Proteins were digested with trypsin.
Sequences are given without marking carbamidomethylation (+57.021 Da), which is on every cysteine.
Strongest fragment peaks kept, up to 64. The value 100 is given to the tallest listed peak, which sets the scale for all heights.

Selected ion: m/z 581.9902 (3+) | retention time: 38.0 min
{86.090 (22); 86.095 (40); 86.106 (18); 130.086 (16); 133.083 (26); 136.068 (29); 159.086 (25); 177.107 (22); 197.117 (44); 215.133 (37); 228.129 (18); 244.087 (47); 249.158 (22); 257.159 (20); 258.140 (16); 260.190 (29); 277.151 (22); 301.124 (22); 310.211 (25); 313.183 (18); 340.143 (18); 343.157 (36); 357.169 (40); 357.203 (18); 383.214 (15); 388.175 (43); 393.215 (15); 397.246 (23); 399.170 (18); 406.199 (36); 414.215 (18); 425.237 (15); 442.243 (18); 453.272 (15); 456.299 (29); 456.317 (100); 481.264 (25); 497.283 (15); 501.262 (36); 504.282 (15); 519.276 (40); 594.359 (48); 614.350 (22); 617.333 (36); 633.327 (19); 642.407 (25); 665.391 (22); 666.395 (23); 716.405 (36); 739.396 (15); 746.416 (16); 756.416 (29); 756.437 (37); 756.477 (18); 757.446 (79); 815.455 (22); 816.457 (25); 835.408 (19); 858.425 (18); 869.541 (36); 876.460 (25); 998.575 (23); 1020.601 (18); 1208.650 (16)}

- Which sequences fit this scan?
  ELYLLNEINWPVIK 99%

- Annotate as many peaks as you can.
  * 86.095 = imm(L/I)
* 130.086 = y1-NH3
* 215.133 = a2
* 260.190 = y2
* 310.211 = int(PVI)
* 313.183 = y5-NH3²⁺
* 383.214 = int(WPV)
* 388.175 = b3-H2O
* 406.199 = b3
* 414.215 = int(INW)
* 456.317 = y4
* 501.262 = b4-H2O
* 504.282 = int(YLLN)
* 519.276 = b4
* 614.350 = b5-H2O
* 642.407 = y5
* 739.396 = y6-NH3
* 746.416 = b6
* 756.437 = y6
* 858.425 = b7-NH3
* 869.541 = y7
* 998.575 = y8
* 1208.650 = y10-NH3

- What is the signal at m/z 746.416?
  m/z 746.416 is identified as b6, representing the first 6 residues (ELYLLN), charge 1+.

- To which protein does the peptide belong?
  DNA repair protein RadA (radA, P56148, Helicobacter pylori), residues 145 to 158.

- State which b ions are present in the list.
  b3, b4 and b6.

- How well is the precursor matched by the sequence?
  A theoretical m/z of 581.9942 puts the error at -6.8 ppm.